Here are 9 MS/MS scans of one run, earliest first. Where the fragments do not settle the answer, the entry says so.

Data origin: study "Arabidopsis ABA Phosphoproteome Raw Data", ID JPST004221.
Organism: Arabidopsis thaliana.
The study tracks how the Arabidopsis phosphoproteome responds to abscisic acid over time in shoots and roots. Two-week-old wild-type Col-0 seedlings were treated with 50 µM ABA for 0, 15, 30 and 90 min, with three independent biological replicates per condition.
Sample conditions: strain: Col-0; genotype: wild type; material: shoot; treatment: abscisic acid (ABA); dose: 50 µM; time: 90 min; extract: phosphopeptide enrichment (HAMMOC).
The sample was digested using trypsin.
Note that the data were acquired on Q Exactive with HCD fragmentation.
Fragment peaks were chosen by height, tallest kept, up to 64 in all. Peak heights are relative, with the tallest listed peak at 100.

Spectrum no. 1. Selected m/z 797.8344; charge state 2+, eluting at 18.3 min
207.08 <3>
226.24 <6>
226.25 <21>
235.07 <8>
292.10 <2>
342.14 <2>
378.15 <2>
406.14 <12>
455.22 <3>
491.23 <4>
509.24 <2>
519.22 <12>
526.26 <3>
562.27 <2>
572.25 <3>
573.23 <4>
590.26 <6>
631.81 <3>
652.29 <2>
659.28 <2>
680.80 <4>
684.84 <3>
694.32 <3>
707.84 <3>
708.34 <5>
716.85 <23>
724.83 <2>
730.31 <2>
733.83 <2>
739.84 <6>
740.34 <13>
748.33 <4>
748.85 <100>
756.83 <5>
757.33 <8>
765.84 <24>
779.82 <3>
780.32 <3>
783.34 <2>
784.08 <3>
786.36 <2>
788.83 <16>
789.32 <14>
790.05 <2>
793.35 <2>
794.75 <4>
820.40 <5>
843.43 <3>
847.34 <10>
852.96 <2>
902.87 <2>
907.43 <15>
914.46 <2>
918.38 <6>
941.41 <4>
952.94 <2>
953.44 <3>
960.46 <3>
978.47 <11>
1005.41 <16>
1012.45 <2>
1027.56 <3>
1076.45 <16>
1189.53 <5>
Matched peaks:
| m/z | ion |
|---|---|
| 847.34 | y7 |
| 918.38 | y8 |
| 1005.41 | y9 |
| 1076.45 | y10 |
| 1189.53 | y11 |
| 652.29 | y12++ |
| 680.80 | y13++ |
| 235.07 | b2 |
| 292.10 | b3 |
| 406.14 | b4 |
| 519.22 | b5 |
| 590.26 | b6 |
| 748.33 | b8 |
| 783.34 | y7-CH4SO |
| 820.40 | y8-H3PO4 |
| 907.43 | y9-H3PO4 |
| 941.41 | y9-CH4SO |
| 978.47 | y10-H3PO4 |
| 1012.45 | y10-CH4SO |
| 631.81 | y13-H3PO4++ |
| 342.14 | b4-CH4SO |
| 455.22 | b5-CH4SO |
| 526.26 | b6-CH4SO |
| 572.25 | b6-H2O |
| 573.23 | b6-NH3 |
| 659.28 | b7-H2O |
| 730.31 | b8-H2O |
| 207.08 | a2 |
| 378.15 | a4 |
| 491.23 | a5 |
| 562.27 | a6 |
| 748.85 | p-H3PO4++ |
| 765.84 | p-CH4SO++ |
| 788.83 | p-H2O++ |
| 789.32 | p-NH3++ |
Possible identities:
#1 M[Oxidation]SGNLASAGSNS[Phospho]M[Oxidation]KK 55%
#2 M[Oxidation]SGNLASAGS[Phospho]NSM[Oxidation]KK 40%
Positional isomers that this scan does not fully resolve.

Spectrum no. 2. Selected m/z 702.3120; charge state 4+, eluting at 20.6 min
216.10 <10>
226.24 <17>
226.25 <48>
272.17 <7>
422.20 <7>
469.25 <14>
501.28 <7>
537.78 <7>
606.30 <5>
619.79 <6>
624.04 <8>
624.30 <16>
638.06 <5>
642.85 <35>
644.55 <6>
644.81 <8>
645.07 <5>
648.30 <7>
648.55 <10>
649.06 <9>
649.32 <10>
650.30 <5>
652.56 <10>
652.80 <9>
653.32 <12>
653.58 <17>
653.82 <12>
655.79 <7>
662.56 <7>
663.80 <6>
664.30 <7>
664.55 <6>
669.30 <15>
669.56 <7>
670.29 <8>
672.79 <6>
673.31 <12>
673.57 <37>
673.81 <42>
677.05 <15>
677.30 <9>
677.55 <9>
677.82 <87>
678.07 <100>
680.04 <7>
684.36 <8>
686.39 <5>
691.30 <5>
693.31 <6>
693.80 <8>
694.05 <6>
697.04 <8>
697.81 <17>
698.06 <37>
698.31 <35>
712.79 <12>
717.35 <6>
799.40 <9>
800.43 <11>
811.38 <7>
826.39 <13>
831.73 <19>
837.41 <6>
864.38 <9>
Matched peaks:
| m/z | ion |
|---|---|
| 501.28 | y4 |
| 686.39 | y6 |
| 800.43 | y7 |
| 469.25 | y8++ |
| 537.78 | y9++ |
| 642.85 | y11++ |
| 606.30 | y15+++ |
| 864.38 | y21+++ |
| 677.05 | y22++++ |
| 216.10 | b2 |
| 684.36 | y12-H3PO4++ |
| 712.79 | b12-H3PO4++ |
| 677.82 | p-H3PO4++++ |
| 697.81 | p-H2O++++ |
| 698.06 | p-NH3++++ |
| 677.30 | y22++++ isotope |
| 677.55 | y22++++ 2nd isotope |
| 678.07 | p-H3PO4++++ isotope |
| 698.31 | p-NH3++++ isotope |
Possible identities:
#1 TNS[Phospho]NNNHQHTLT[Phospho]PLHHNGKPQTR 60%
#2 TNSNNNHQHT[Phospho]LT[Phospho]PLHHNGKPQTR 15%
#3 T[Phospho]NSNNNHQHTLT[Phospho]PLHHNGKPQTR 5%
Positional isomers that this scan does not fully resolve.

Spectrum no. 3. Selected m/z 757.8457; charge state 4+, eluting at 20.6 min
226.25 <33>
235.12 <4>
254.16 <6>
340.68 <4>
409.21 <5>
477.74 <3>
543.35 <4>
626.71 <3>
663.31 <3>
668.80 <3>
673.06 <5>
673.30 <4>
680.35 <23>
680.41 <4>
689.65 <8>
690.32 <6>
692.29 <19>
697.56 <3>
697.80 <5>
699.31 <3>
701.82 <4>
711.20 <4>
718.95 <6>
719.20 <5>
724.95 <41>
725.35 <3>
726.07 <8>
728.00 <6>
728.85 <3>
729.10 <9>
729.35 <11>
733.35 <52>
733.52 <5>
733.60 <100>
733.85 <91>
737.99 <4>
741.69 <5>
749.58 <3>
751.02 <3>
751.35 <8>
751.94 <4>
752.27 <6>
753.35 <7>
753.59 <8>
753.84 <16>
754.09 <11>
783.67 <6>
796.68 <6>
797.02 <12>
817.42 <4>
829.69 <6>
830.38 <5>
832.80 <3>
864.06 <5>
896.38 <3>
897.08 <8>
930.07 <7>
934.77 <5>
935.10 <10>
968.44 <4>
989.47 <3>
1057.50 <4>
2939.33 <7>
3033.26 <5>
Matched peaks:
| m/z | ion |
|---|---|
| 680.35 | y6 |
| 340.68 | y6++ |
| 817.42 | y7 |
| 409.21 | y7++ |
| 477.74 | y8++ |
| 663.31 | y11++ |
| 689.65 | y17+++ |
| 728.00 | y18+++ |
| 543.35 | b5 |
| 680.41 | b6 |
| 737.99 | b18+++ |
| 783.67 | b19+++ |
| 968.44 | y16-NH3++ |
| 830.38 | b7-NH3 |
| 1057.50 | b18-H3PO4++ |
| 733.35 | p-H3PO4++++ |
| 753.35 | p-H2O++++ |
| 753.59 | p-NH3++++ |
| 733.60 | p-H3PO4++++ isotope |
| 733.85 | p-H3PO4++++ 2nd isotope |
| 753.84 | p-NH3++++ isotope |
| 754.09 | p-NH3++++ 2nd isotope |
Possible identities:
#1 KLTTVHS[Phospho]DNNNRNEFSHHHPHSPSR 75%
#2 KLTTVHSDNNNRNEFS[Phospho]HHHPHSPSR 10%
Positional isomers that this scan does not fully resolve.

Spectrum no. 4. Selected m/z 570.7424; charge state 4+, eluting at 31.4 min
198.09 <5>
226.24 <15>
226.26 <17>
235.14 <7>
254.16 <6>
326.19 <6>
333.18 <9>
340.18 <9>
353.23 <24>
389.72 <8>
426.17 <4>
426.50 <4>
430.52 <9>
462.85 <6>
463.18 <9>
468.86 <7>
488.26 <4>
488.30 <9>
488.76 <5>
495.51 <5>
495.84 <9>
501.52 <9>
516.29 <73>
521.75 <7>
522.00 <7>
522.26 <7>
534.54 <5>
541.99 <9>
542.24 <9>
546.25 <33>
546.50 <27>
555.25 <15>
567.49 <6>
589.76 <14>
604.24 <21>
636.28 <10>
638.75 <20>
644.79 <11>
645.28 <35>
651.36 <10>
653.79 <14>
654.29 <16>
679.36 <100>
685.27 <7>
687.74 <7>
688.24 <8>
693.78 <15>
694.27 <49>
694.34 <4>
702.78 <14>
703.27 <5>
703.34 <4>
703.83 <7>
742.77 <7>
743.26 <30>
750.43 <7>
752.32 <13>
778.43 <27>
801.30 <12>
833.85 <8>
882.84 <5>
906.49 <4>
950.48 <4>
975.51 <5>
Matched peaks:
| m/z | ion |
|---|---|
| 333.18 | y3 |
| 604.24 | y10++ |
| 687.74 | y11++ |
| 501.52 | y12+++ |
| 801.30 | y13++ |
| 534.54 | y13+++ |
| 882.84 | y14++ |
| 254.16 | b2 |
| 353.23 | b3 |
| 516.29 | b4 |
| 679.36 | b5 |
| 340.18 | b5++ |
| 778.43 | b6 |
| 389.72 | b6++ |
| 906.49 | b7 |
| 654.29 | y6-H3PO4 |
| 555.25 | y10-H3PO4++ |
| 638.75 | y11-H3PO4++ |
| 702.78 | y12-H3PO4++ |
| 742.77 | y12-H2O++ |
| 743.26 | y12-NH3++ |
| 833.85 | y14-H3PO4++ |
| 975.51 | b8-H3PO4 |
| 488.26 | b8-H3PO4++ |
| 488.30 | a4 |
| 651.36 | a5 |
| 750.43 | a6 |
| 546.25 | p-H3PO4++++ |
| 488.76 | b8-H3PO4++ isotope |
| 546.50 | p-H3PO4++++ isotope |
| 688.24 | y11++ isotope |
Possible identities:
#1 RPVYYVQS[Phospho]PSRDS[Phospho]HDGEK 55%
#2 RPVYYVQS[Phospho]PS[Phospho]RDSHDGEK 40%
Positional isomers that this scan does not fully resolve.

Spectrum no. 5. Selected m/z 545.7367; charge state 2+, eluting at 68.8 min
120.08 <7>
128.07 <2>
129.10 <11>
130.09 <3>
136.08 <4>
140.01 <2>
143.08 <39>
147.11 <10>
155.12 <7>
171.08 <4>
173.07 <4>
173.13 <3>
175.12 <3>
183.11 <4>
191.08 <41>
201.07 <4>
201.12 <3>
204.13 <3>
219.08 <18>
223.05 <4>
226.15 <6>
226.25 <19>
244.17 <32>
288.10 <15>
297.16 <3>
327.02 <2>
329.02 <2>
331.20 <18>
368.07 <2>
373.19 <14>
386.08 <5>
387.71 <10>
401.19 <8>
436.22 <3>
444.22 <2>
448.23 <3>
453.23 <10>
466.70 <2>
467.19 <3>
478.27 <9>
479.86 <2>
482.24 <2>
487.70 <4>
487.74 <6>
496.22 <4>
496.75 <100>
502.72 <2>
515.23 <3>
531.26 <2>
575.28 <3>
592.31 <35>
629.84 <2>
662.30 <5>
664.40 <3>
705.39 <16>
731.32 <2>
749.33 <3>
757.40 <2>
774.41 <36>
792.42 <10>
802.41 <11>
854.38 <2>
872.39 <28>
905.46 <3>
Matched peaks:
| m/z | ion |
|---|---|
| 147.11 | y1 |
| 244.17 | y2 |
| 331.20 | y3 |
| 478.27 | y4 |
| 592.31 | y5 |
| 705.39 | y6 |
| 872.39 | y7 |
| 219.08 | b2 |
| 386.08 | b3 |
| 129.10 | y1-H2O |
| 130.09 | y1-NH3 |
| 226.15 | y2-H2O |
| 575.28 | y5-NH3 |
| 774.41 | y7-H3PO4 |
| 854.38 | y7-H2O |
| 387.71 | y7-H3PO4++ |
| 905.46 | y8-H3PO4 |
| 453.23 | y8-H3PO4++ |
| 201.07 | b2-H2O |
| 288.10 | b3-H3PO4 |
| 368.07 | b3-H2O |
| 401.19 | b4-H3PO4 |
| 515.23 | b5-H3PO4 |
| 662.30 | b6-H3PO4 |
| 749.33 | b7-H3PO4 |
| 191.08 | a2 |
| 496.75 | p-H3PO4++ |
| 120.08 | F immonium |
Possible identities:
#1 SMS[Phospho]INFSPK 99%

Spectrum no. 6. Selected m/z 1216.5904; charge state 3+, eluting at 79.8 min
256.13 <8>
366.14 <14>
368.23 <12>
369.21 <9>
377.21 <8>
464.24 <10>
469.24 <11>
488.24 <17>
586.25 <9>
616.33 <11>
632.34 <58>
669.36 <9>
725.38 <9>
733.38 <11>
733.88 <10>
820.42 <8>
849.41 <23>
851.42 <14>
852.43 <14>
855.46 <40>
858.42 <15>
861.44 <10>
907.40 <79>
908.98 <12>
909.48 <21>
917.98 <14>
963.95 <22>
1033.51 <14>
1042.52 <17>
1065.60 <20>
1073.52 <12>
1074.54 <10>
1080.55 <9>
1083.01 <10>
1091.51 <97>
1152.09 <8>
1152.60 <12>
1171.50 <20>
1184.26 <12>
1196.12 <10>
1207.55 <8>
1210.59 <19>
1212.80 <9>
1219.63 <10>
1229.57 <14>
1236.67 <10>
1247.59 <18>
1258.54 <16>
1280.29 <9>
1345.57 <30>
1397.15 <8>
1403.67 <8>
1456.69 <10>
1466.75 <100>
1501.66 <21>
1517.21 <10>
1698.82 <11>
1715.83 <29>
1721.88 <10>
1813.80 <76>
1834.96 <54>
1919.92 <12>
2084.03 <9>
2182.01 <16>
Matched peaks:
| m/z | ion |
|---|---|
| 377.21 | y3 |
| 464.24 | y4 |
| 632.34 | y6 |
| 733.38 | y7 |
| 820.42 | y8 |
| 1171.50 | y11 |
| 586.25 | y11++ |
| 1258.54 | y12 |
| 1345.57 | y13 |
| 1501.66 | y15 |
| 1813.80 | y19 |
| 907.40 | y19++ |
| 963.95 | y20++ |
| 2182.01 | y23 |
| 1091.51 | y23++ |
| 1397.15 | y29++ |
| 488.24 | b5 |
| 616.33 | b6 |
| 855.46 | b9 |
| 1065.60 | b11 |
| 1236.67 | b13 |
| 669.36 | b14++ |
| 1466.75 | b15 |
| 733.88 | b15++ |
| 1721.88 | b18 |
| 861.44 | b18++ |
| 1834.96 | b19 |
| 917.98 | b19++ |
| 1152.09 | b25++ |
| 1073.52 | y11-H3PO4 |
| 1247.59 | y13-H3PO4 |
| 1403.67 | y15-H3PO4 |
| 1715.83 | y19-H3PO4 |
| 858.42 | y19-H3PO4++ |
| 2084.03 | y23-H3PO4 |
| 1042.52 | y23-H3PO4++ |
| 1219.63 | b13-NH3 |
| 725.38 | b15-NH3++ |
| 852.43 | b18-H2O++ |
| 908.98 | b19-H2O++ |
| 909.48 | b19-NH3++ |
| 1210.59 | p-H2O+++ |
| 256.13 | internal-PGT |
| 368.23 | internal-KPAA |
| 369.21 | internal-PGTL |
| 469.24 | internal-PSGAGV |
Possible identities:
#1 SESALKPAAPIGNTEPGTLPSGAGVSSPSS[Phospho]STPASTTR 50%
#2 SESALKPAAPIGNTEPGTLPSGAGVSSPS[Phospho]SSTPASTTR 35%
Positional isomers that this scan does not fully resolve.

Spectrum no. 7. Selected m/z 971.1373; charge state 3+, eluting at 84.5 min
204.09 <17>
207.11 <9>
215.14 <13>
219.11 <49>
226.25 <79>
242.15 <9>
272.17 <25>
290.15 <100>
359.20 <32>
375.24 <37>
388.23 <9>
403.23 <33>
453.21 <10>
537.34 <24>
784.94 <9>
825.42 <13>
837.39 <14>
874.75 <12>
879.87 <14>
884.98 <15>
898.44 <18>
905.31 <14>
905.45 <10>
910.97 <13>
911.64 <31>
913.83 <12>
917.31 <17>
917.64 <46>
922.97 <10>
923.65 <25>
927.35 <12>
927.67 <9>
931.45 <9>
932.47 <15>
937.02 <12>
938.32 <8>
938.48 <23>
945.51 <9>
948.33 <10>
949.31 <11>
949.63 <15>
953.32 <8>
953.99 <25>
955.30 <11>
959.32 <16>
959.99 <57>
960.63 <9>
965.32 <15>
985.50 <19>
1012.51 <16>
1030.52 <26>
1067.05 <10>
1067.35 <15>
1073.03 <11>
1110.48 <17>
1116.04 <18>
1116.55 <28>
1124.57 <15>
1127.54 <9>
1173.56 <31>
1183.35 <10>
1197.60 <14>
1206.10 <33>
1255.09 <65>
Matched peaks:
| m/z | ion |
|---|---|
| 272.17 | y2 |
| 359.20 | y3 |
| 1030.52 | y10 |
| 784.94 | y15++ |
| 945.51 | y18++ |
| 1116.04 | y21++ |
| 1173.56 | y22++ |
| 1255.09 | y23++ |
| 874.75 | y24+++ |
| 898.44 | y25+++ |
| 219.11 | b2 |
| 290.15 | b3 |
| 403.23 | b4 |
| 1012.51 | y10-H2O |
| 1067.05 | y21-H3PO4++ |
| 1124.57 | y22-H3PO4++ |
| 1206.10 | y23-H3PO4++ |
| 375.24 | a4 |
| 938.48 | p-H3PO4+++ |
| 1116.55 | y21++ isotope |
Possible identities:
#1 FAAIYDSSS[Phospho]PSHPLLSKPSTSALDSPR 30%
#2 FAAIYDSSSPS[Phospho]HPLLSKPSTSALDSPR 20%
#3 FAAIYDSS[Phospho]SPSHPLLSKPSTSALDSPR 10%
#4 FAAIYDS[Phospho]SSPSHPLLSKPSTSALDSPR 10%
Positional isomers that this scan does not fully resolve.

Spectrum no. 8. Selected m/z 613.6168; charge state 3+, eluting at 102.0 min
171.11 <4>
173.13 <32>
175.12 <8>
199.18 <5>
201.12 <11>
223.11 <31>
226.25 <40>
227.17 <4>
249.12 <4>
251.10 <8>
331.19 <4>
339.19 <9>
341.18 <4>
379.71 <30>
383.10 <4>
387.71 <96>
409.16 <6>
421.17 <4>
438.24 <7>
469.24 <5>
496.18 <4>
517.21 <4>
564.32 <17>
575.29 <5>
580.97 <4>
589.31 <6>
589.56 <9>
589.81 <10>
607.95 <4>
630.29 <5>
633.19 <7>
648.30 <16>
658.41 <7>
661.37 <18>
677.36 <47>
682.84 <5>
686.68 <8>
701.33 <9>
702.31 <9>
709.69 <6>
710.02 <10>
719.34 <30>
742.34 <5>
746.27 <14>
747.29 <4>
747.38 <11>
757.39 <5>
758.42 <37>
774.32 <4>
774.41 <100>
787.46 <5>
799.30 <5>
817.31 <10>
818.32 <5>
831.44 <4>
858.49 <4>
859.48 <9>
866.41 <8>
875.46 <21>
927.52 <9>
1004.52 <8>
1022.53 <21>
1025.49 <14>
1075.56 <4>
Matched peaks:
| m/z | ion |
|---|---|
| 175.12 | y1 |
| 677.36 | y5 |
| 339.19 | y5++ |
| 774.41 | y6 |
| 387.71 | y6++ |
| 875.46 | y7 |
| 438.24 | y7++ |
| 1022.53 | y8 |
| 251.10 | b2 |
| 633.19 | b5 |
| 746.27 | b6 |
| 817.31 | b7 |
| 757.39 | y6-NH3 |
| 1004.52 | y8-H2O |
| 1075.56 | y9-H2O |
| 421.17 | b4-H3PO4 |
| 648.30 | b6-H3PO4 |
| 719.34 | b7-H3PO4 |
| 799.30 | b7-H2O |
| 866.41 | b8-H3PO4 |
| 223.11 | a2 |
| 607.95 | p-NH3+++ |
| 249.12 | internal-FT |
| 383.10 | internal-S[Phospho]TN |
| 496.18 | internal-S[Phospho]TNL |
Possible identities:
#1 SYS[Phospho]TNLAFTPPEYLR 65%
#2 SYST[Phospho]NLAFTPPEYLR 20%
#3 S[Phospho]YSTNLAFTPPEYLR 10%
Positional isomers that this scan does not fully resolve.

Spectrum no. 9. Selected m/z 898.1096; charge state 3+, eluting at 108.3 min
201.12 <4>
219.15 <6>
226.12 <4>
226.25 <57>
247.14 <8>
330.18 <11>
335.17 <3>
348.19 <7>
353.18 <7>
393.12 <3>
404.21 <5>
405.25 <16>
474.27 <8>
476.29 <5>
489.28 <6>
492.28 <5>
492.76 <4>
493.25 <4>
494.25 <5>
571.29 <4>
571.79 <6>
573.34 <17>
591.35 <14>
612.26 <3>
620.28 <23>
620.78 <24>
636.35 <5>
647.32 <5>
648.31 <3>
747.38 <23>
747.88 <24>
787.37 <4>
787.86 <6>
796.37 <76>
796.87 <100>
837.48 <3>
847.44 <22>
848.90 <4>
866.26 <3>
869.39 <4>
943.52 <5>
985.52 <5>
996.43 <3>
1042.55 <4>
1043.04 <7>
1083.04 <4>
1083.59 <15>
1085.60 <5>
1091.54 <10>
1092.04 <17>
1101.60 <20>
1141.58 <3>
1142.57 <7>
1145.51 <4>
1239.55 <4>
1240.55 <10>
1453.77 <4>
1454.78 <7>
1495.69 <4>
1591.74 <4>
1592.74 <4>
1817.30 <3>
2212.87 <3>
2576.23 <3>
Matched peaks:
| m/z | ion |
|---|---|
| 489.28 | y5 |
| 636.35 | y6 |
| 847.44 | y8 |
| 1239.55 | y11 |
| 620.28 | y11++ |
| 1591.74 | y15 |
| 796.37 | y15++ |
| 1091.54 | y21++ |
| 247.14 | b2 |
| 348.19 | b3 |
| 1101.60 | b10 |
| 1453.77 | b14 |
| 996.43 | y9-H2O |
| 1141.58 | y11-H3PO4 |
| 571.29 | y11-H3PO4++ |
| 747.38 | y15-H3PO4++ |
| 787.37 | y15-H2O++ |
| 787.86 | y15-NH3++ |
| 1042.55 | y21-H3PO4++ |
| 330.18 | b3-H2O |
| 493.25 | b4-H2O |
| 1083.59 | b10-H2O |
| 219.15 | a2 |
| 353.18 | internal-PPSA |
| 393.12 | internal-PQS[Phospho] |
| 405.25 | internal-PPPL |
| 492.28 | internal-PPPLS |
| 591.35 | internal-PPPLSV |
| 620.78 | y11++ isotope |
| 747.88 | y15-H3PO4++ isotope |
| 796.87 | y15++ isotope |
| 1043.04 | y21-H3PO4++ isotope |
| 1092.04 | y21++ isotope |
| 1592.74 | y15 isotope |
Possible identities:
#1 FVTYPPPLSVPPSAPQS[Phospho]PNFSGGLR 90%